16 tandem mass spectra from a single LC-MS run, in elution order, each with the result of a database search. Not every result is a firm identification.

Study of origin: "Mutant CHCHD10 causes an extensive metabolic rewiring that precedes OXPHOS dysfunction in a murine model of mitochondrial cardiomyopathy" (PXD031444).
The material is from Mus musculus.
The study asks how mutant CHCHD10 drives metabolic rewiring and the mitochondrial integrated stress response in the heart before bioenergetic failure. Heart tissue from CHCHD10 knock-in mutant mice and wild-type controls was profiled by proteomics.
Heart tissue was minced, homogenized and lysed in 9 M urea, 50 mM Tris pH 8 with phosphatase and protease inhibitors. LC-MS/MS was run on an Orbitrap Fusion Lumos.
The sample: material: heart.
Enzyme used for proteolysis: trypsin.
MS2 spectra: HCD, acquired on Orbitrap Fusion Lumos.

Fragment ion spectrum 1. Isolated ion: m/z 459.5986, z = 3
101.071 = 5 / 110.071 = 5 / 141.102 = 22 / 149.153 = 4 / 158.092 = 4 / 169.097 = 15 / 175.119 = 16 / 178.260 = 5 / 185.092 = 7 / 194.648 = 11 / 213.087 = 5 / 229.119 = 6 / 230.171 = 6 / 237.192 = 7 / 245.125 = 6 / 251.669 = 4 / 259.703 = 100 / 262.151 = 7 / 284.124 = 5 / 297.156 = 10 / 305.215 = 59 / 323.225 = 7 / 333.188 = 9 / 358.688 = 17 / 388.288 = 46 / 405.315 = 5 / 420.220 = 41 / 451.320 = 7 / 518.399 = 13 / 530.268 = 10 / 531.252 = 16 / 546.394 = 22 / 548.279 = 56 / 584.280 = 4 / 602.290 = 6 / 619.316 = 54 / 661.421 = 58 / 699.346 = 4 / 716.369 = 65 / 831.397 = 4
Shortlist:
1. K[TMTpro]LDPAQSASR 0.60
2. [TMTpro]-KLDPAQSASR 0.40
Same sequence; the site is what is uncertain.
Taxon: Mus musculus
Ions assigned under the best match:
- immonium Q, 101.07
- int. PA-CO, 141.10
- y1-NH3, 158.09
- int. PA, 169.10
- y1, 175.12
- int. DP-CO, 185.09
- int. DP, 213.09
- int. LD, 229.12
- y2-NH3, 245.13
- y2, 262.15
- int. DPA, 284.12
- int. PAQ, 297.16
- intact tag, 305.22
- y3, 333.19
- y7(2+), 358.69
- a1, 405.32
- y4, 420.22
- a2, 518.40
- y5-H2O, 530.27
- y5-NH3, 531.25
- b2, 546.39
- y5, 548.28
- y6-NH3, 602.29
- y6, 619.32
- b3, 661.42
- y7-NH3, 699.35
- y7, 716.37
- y8, 831.40

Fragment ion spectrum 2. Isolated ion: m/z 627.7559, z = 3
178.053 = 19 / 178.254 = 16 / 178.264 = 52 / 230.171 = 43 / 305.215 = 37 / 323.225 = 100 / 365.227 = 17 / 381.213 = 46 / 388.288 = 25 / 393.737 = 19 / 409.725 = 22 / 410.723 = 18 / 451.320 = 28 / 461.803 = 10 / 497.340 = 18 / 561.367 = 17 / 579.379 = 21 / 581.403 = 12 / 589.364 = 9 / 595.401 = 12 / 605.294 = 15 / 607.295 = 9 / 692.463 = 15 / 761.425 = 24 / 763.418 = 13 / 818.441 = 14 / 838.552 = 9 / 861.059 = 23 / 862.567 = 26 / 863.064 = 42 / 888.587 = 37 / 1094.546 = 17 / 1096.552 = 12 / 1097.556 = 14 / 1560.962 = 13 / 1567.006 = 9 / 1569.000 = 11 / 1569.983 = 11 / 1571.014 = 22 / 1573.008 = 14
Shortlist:
1. K[TMTpro]QK[TMTpro]PVLQK[TMTpro] 0.55
2. [TMTpro]-KQK[TMTpro]PVLQK[TMTpro] 0.25
Same sequence; the site is what is uncertain.
Taxon: Mus musculus
Ions assigned under the best match:
- intact tag, 305.22
- y1, 451.32
- b3(2+), 497.34
- b2, 561.37
- y2, 579.38
- b5(2+), 595.40
- y3, 692.46
- y5, 888.59

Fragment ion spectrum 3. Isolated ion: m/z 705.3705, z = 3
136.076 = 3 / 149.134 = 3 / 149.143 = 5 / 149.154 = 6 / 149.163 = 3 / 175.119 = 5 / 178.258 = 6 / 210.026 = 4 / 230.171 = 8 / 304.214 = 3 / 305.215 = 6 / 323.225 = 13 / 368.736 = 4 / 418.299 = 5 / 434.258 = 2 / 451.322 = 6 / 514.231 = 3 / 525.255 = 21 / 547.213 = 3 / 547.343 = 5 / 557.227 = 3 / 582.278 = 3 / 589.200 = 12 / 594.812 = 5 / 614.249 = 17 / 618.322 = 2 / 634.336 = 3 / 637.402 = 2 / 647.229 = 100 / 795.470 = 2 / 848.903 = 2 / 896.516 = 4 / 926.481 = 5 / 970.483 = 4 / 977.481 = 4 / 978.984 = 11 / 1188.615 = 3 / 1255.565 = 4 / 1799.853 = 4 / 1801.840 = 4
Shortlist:
1. [TMTpro]-LEYTDSSYDEK[TMTpro]R 0.90
Elemental formula: C80[13C]14H146N18[15N]4O32
Calculated mass: 2113.0825 Da
Matched intensity: 15%
Bond coverage: 6 of 11
Taxon: Mus musculus
Termini: one end was not made by the enzyme
Ions assigned:
- immonium Y, 136.08
- y1, 175.12
- y2(2+), 304.21
- intact tag, 305.22
- y3(2+), 368.74
- b1, 418.30
- b2, 547.34
- y7(2+), 594.81
- y11(2+), 848.90
- b5, 926.48
- y7, 1188.62

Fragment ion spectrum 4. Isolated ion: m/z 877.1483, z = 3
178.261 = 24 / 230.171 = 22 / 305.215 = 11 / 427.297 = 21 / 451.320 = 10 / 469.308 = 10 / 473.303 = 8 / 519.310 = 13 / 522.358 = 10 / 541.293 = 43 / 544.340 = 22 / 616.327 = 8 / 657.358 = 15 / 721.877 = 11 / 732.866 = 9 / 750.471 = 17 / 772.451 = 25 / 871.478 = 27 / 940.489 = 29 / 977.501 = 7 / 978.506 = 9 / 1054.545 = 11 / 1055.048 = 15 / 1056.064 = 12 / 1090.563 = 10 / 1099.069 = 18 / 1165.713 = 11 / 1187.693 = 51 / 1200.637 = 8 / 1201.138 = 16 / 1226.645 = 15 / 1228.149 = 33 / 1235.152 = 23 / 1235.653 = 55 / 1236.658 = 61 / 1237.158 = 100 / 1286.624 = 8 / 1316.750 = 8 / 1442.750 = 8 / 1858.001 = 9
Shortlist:
1. [TMTpro]-VDK[TMTpro]VDEERYDVEAK[TMTpro] with a sodium ion in place of a proton (+21.982 Da); the site is not settled 0.40
Ions assigned:
- intact tag, 305.22
- y1, 451.32
- y2, 522.36
- b2, 541.29
- y8(2+), 657.36
- y9(2+), 721.88
- y4, 750.47
- precursor-NH3(3+), 871.48
- b10(2+), 940.49
- b12(2+), 1054.55
- b12(2+) iso1, 1055.05
- b5, 1187.69
- y9, 1442.75

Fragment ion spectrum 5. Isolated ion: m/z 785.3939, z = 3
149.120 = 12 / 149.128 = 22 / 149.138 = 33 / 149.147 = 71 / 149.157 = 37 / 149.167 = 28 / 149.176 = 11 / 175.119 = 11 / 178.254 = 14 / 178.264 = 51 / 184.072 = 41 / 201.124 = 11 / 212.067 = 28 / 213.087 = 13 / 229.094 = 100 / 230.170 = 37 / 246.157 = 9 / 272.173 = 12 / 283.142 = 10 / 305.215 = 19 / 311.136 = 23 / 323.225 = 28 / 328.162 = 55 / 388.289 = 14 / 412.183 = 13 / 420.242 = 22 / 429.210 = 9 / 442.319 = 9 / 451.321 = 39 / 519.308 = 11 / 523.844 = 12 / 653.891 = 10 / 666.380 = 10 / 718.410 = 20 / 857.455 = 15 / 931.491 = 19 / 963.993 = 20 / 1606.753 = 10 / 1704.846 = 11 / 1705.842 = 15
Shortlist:
1. NNVTPDM[Oxidation]MEEMYK[TMTpro]K[TMTpro] 0.50
2. NNVTPDMM[Oxidation]EEMYK[TMTpro]K[TMTpro] 0.50
Same sequence; the site is what is uncertain.
Taxon: Mus musculus
Ions assigned under the best match:
- b2-NH3, 212.07
- b2, 229.09
- intact tag, 305.22
- b3-NH3, 311.14
- b3, 328.16
- b4-NH3, 412.18
- b4, 429.21
- y2(2+), 442.32
- y1, 451.32
- y3(2+), 523.84
- y5(2+), 653.89
- y6(2+), 718.41
- y8(2+), 857.46

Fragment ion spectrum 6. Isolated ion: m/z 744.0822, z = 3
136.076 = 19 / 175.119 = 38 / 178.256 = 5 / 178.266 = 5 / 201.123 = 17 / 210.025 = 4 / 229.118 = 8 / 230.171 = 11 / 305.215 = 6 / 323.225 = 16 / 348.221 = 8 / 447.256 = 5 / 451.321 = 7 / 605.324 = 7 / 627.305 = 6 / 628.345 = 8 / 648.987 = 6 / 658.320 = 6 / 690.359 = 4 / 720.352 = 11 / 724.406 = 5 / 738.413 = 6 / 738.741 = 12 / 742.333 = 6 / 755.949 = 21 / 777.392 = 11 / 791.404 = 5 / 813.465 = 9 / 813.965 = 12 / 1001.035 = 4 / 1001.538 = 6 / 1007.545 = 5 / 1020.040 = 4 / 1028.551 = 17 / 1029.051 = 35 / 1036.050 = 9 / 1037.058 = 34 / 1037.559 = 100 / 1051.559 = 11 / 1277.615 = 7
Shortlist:
1. [TMTpro]-ANDDLK[TMTpro]ENIAIVER with a sodium ion in place of a proton (+21.982 Da) (unlocalised) 0.40
Ions assigned:
- y1, 175.12
- intact tag, 305.22
- b3, 605.32
- b4, 720.35
- precursor-NH3(3+), 738.41
- precursor-NH3(3+) iso1, 738.74
- y10(2+), 755.95
- y11(2+), 813.47
- y11(2+) iso1, 813.97
- b13-NH3(2+), 1020.04

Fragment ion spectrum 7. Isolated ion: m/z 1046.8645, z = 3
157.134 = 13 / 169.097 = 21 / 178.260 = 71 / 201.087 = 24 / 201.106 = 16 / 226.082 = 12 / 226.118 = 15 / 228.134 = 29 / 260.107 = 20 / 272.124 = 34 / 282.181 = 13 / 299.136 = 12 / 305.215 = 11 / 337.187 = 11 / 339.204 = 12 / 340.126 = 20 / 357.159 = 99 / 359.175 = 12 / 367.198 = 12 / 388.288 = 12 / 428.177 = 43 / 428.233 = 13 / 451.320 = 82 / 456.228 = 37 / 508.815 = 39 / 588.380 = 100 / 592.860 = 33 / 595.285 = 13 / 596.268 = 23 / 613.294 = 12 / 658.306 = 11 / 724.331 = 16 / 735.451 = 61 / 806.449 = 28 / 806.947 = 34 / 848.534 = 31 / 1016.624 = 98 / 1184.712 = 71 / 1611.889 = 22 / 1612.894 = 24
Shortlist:
1. EAALNNQPMQVMAEPSNEPAPALFHK[TMTpro] 0.90
Elemental formula: C131[13C]7H217N35[15N]2O42S2
Calculated mass: 3137.5599 Da
Matched intensity: 87%
Bond coverage: 10 of 25
Taxon: Mus musculus
Ions assigned:
- int. PA, 169.10
- b2, 201.09
- int. QP, 226.12
- int. LN, 228.13
- int. MQ, 260.11
- b3, 272.12
- int. PAL, 282.18
- int. PSN, 299.14
- intact tag, 305.22
- int. PAPA, 337.19
- int. QPM, 357.16
- int. MQV, 359.18
- b4-H2O, 367.20
- int. EPSN, 428.18
- y1, 451.32
- int. PMQV, 456.23
- y6(2+), 508.82
- y2, 588.38
- y8(2+), 592.86
- b6-H2O, 595.29
- b6-NH3, 596.27
- b6, 613.29
- int. PMQVMA, 658.31
- b7-NH3, 724.33
- y3, 735.45
- y12(2+), 806.45
- y12(2+) iso1, 806.95
- y4, 848.53
- y6, 1016.62
- y8, 1184.71
- y12, 1611.89
- y12 iso1, 1612.89

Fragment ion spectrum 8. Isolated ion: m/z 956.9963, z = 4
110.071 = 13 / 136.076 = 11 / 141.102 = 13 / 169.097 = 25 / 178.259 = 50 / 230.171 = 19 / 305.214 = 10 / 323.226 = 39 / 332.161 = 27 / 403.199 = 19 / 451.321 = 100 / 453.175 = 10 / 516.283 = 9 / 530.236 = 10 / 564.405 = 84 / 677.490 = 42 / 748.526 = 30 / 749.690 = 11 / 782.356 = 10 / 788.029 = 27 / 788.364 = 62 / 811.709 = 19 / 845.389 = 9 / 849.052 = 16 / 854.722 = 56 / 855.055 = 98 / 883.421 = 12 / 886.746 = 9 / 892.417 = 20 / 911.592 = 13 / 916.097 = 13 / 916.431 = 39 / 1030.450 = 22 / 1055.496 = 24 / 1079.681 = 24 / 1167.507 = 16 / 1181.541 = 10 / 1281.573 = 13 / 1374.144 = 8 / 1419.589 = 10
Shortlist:
1. [TMTpro]-Q[Ammonia-loss]FRDEELEHHDTGLDHDAELAPAYALLK[TMTpro] 0.30
Ions assigned:
- immonium H, 110.07
- immonium Y, 136.08
- int. AP-CO, 141.10
- int. AP, 169.10
- intact tag, 305.21
- int. PAY, 332.16
- int. APAY, 403.20
- y1, 451.32
- int. HDAE, 453.18
- int. PAYAL, 516.28
- y2, 564.41
- y3, 677.49
- y4, 748.53
- b16(3+), 749.69
- b17(3+), 788.03
- b17(3+) iso1, 788.36
- b18(3+), 811.71
- b19(3+), 854.72
- b19(3+) iso1, 855.06
- b20(3+), 892.42
- y5, 911.59
- b21(3+), 916.10
- b21(3+) iso1, 916.43
- b15(2+), 1055.50
- y7, 1079.68
- b17(2+), 1181.54
- b19(2+), 1281.57

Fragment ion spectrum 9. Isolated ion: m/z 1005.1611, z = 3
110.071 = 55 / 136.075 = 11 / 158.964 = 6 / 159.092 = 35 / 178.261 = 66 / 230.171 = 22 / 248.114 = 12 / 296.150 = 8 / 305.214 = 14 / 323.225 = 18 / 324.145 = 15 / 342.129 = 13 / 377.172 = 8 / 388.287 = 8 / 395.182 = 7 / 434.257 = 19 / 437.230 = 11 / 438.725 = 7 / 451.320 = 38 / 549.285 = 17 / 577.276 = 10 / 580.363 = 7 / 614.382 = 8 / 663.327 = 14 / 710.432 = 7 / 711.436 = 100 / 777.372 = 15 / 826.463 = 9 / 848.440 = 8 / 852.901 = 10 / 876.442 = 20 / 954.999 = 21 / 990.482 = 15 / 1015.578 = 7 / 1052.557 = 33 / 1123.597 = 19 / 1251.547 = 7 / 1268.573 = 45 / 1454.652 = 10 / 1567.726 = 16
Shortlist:
1. [TMTpro]-EN[Deamidated]NNVNYDWIHWAPEDPYK[TMTpro] 0.95
Elemental formula: C126[13C]14H195N29[15N]4O41
Calculated mass: 3012.4539 Da
Matched intensity: 74%
Bond coverage: 16 of 18
Ions assigned:
- immonium H, 110.07
- immonium Y, 136.08
- immonium W, 159.09
- int. HW-CO, 296.15
- intact tag, 305.21
- int. HW, 324.15
- int. PED, 342.13
- int. HWA, 395.18
- b1, 434.26
- int. WIH, 437.23
- y1, 451.32
- b2, 549.29
- y2, 614.38
- b3, 663.33
- y3, 711.44
- b4, 777.37
- y4, 826.46
- a5, 848.44
- b11(2+), 852.90
- b5, 876.44
- b6, 990.48
- y6, 1052.56
- y7, 1123.60
- b8-NH3, 1251.55
- b8, 1268.57
- b9, 1454.65
- b10, 1567.73

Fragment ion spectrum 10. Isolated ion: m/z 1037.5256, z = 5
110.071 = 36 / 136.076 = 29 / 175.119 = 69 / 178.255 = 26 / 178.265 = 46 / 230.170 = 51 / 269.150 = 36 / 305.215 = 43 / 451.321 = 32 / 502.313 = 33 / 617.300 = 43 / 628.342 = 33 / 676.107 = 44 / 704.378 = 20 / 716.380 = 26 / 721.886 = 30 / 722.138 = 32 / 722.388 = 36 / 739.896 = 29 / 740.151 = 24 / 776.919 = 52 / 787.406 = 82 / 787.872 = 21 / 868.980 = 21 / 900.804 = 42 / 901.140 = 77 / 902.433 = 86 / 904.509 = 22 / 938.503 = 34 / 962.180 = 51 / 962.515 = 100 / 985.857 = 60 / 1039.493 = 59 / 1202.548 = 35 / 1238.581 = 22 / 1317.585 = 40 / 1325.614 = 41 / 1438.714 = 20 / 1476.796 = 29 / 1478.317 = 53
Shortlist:
1. [TMTpro]-K[TMTpro]HEAFESDLAAHQDRVEQIAAIAQELN[Deamidated]ELDYHDAVNVNDR 0.15
2. [TMTpro]-K[TMTpro]HEAFESDLAAHQ[Deamidated]DRVEQIAAIAQELNELDYHDAVNVNDR 0.05
3. [TMTpro]-K[TMTpro]HEAFESDLAAHQDRVEQ[Deamidated]IAAIAQELNELDYHDAVNVNDR 0.05
4. [TMTpro]-K[TMTpro]HEAFESDLAAHQDRVEQIAAIAQ[Deamidated]ELNELDYHDAVNVNDR 0.05
Same sequence; the site is what is uncertain.
Ions assigned under the best match:
- immonium H, 110.07
- immonium Y, 136.08
- y1, 175.12
- intact tag, 305.22
- b3(2+), 502.31
- y5, 617.30
- b8(2+), 776.92
- y7, 787.41
- b10(2+), 868.98
- b18(3+), 900.80
- b18(3+) iso1, 901.14
- y8, 902.43
- b19(3+), 938.50
- b20(3+), 962.18
- b20(3+) iso1, 962.52
- b21(3+), 985.86
- y9, 1039.49
- y10, 1202.55
- y11, 1317.59

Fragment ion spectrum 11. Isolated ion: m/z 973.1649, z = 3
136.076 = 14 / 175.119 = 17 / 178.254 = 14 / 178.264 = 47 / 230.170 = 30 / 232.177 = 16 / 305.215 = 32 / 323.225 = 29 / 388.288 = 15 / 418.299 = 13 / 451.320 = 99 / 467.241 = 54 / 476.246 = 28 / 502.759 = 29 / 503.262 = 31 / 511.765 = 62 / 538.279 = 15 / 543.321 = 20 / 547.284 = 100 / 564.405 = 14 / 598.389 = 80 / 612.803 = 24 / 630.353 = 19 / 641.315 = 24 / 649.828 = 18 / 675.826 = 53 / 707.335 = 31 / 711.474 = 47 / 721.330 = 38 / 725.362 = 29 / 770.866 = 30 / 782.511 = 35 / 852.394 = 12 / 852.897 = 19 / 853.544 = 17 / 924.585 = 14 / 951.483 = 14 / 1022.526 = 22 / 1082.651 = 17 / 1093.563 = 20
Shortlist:
1. [TMTpro]-THSYGTAAMGC[Carbamidomethyl]VYMGTAAALFK[TMTpro] at M+1 0.99
Elemental formula: C117[13C]14H204N28[15N]4O36S3
Calculated mass: 2915.4629 Da
Matched intensity: 74%
Bond coverage: 17 of 21
Taxon: Mus musculus
Ions assigned:
- immonium Y, 136.08
- intact tag, 305.22
- y1, 451.32
- b6-H2O(2+), 467.24
- b6(2+), 476.25
- b7-H2O(2+), 502.76
- b7-H2O(2+) iso1, 503.26
- b7(2+), 511.77
- b8-H2O(2+), 538.28
- b2, 543.32
- b8(2+), 547.28
- y2, 598.39
- b9(2+), 612.80
- b3, 630.35
- b10(2+), 641.32
- y3, 711.47
- b11(2+), 721.33
- b12(2+), 770.87
- y4, 782.51
- b13(2+), 852.39
- b13(2+) iso1, 852.90
- y5, 853.54
- y6, 924.59
- b6, 951.48
- b7, 1022.53
- y8, 1082.65
- b8, 1093.56

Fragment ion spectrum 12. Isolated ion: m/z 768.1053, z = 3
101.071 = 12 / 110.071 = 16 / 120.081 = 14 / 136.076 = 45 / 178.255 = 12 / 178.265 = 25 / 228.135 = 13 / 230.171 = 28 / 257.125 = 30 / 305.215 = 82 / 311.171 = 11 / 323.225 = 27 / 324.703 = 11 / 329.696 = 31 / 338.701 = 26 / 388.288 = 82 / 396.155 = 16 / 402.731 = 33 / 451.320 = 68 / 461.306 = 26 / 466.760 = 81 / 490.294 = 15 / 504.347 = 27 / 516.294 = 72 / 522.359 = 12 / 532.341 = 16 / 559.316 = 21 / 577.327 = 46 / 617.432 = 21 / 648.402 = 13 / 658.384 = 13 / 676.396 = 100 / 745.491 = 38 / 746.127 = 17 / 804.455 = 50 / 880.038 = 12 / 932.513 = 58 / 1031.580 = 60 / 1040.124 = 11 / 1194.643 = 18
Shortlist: unknown

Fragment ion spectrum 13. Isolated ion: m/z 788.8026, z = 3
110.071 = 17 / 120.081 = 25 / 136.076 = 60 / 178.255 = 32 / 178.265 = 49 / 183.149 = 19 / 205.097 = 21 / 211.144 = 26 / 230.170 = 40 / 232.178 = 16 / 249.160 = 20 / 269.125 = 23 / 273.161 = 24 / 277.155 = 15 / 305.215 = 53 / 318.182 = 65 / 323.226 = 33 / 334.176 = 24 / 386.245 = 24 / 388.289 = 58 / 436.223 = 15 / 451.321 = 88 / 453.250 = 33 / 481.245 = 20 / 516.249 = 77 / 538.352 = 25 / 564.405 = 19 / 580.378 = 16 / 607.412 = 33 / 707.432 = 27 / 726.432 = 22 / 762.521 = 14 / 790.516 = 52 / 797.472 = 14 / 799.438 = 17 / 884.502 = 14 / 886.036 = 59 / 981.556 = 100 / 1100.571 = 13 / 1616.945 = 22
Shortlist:
1. FGLYLPLFK[TMTpro]PSASTSK[TMTpro] 0.99
Elemental formula: C101[13C]14H180N20[15N]4O28
Calculated mass: 2363.3750 Da
Matched intensity: 60%
Bond coverage: 11 of 15
Taxon: Mus musculus
Ions assigned:
- immonium F, 120.08
- immonium Y, 136.08
- int. LP-CO, 183.15
- b2, 205.10
- int. LP, 211.14
- int. LY-CO, 249.16
- int. LY, 277.16
- intact tag, 305.22
- b3, 318.18
- int. GLY, 334.18
- y1, 451.32
- a4, 453.25
- b4, 481.25
- y2, 538.35
- int. FK[TMTpro], 580.38
- y8(2+), 707.43
- y4, 726.43
- int. PLFK[TMTpro], 790.52
- y5, 797.47
- y6, 884.50
- y11(2+), 886.04
- y7, 981.56

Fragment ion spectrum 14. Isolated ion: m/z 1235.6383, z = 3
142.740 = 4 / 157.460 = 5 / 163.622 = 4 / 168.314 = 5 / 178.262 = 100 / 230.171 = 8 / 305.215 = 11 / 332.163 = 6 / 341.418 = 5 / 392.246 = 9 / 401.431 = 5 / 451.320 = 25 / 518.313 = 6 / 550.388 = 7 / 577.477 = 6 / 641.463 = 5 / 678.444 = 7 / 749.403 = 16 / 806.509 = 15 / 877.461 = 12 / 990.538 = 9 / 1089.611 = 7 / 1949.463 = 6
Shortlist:
1. [TMTpro]-SLEDQLVMVGQRVEFEC[Carbamidomethyl]EVSEEGAQVK[TMTpro] at M+1 0.90
Elemental formula: C146[13C]14H261N37[15N]4O54S2
Calculated mass: 3702.8730 Da
Matched intensity: 41%
Bond coverage: 9 of 26
Taxon: Mus musculus
Ions assigned:
- intact tag, 305.22
- b1, 392.25
- y1, 451.32
- y2, 550.39
- y3, 678.44
- b4, 749.40
- y5, 806.51
- b5, 877.46
- b6, 990.54
- b7, 1089.61

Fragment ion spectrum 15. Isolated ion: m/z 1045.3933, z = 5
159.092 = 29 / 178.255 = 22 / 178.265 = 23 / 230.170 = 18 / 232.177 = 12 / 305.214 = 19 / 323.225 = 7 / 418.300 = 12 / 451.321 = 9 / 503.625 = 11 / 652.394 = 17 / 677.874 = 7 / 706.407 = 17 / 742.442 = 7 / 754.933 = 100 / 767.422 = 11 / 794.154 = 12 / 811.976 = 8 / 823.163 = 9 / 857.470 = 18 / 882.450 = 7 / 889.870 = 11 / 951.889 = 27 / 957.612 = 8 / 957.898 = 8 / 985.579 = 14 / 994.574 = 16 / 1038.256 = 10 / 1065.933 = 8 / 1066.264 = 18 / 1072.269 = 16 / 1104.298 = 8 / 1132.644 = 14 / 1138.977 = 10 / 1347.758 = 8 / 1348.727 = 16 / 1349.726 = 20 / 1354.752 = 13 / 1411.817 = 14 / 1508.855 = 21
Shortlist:
1. [TMTpro]-LNVLGRPGPPVGPIK[TMTpro]FESISADQMTLSWLPPK[TMTpro]DDGGSK[TMTpro] at M+2 0.85
Elemental formula: C212[13C]28H387N51[15N]8O66S
Calculated mass: 5219.9163 Da
Matched intensity: 61%
Bond coverage: 14 of 37
Taxon: Mus musculus
Ions assigned:
- immonium W, 159.09
- intact tag, 305.21
- b1, 418.30
- y1, 451.32
- y9(3+), 503.63
- y4, 652.39
- y8(2+), 706.41
- int. PPK[TMTpro]D, 742.44
- y9(2+), 754.93
- y5, 767.42
- b17(3+), 794.15
- b18(3+), 823.16
- int. PPK[TMTpro]DD, 857.47
- y6, 882.45
- b20(3+), 889.87
- b22(3+), 951.89
- b6, 957.61
- b23(3+), 994.57
- b24(3+), 1038.26
- y8, 1411.82
- y9, 1508.86

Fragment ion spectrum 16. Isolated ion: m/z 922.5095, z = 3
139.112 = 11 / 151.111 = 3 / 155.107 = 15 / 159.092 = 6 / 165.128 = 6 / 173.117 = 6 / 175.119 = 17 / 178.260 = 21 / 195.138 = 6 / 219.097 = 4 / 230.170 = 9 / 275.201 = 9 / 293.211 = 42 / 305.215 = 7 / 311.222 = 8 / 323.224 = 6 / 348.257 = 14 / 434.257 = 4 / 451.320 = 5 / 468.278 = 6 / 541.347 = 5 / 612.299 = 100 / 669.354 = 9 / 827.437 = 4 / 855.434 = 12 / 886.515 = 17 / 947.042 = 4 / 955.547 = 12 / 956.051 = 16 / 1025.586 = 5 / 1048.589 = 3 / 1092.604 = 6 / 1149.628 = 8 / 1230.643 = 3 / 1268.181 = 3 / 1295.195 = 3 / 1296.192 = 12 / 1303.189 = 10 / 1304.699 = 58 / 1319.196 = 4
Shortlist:
1. [TMTpro]-YNSWPSSLQELLRPTFPGVIR at M+1 0.80
Ions assigned:
- immonium W, 159.09
- y1, 175.12
- intact tag, 305.22
- b1, 468.28
- y5, 541.35
- b3, 669.35
- a4, 827.44
- b4, 855.43
- y8, 886.52
- y17-NH3(2+), 947.04
- y17(2+), 955.55
- y17(2+) iso1, 956.05
- y9-NH3, 1025.59
- y18(2+), 1048.59
- b19-NH3(2+), 1230.64